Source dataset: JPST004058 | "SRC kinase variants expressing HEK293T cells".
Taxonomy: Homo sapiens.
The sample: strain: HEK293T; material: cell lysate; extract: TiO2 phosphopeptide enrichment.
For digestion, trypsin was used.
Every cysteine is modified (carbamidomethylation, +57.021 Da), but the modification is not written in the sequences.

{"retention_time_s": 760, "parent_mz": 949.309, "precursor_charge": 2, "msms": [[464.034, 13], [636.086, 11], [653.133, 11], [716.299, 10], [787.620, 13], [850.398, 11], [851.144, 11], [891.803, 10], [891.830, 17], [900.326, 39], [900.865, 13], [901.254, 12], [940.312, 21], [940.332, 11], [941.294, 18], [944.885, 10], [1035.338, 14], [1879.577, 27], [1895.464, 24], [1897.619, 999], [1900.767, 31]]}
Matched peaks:
900.326,prec-H3PO4++
940.312,prec-H2O++
1035.338,y(7)+
1897.619,prec+
Call: RPDPDS[+79.9663]DEDEDY[+79.9663]ER (prob. 60%)
Neutral mass: 1896.603 Da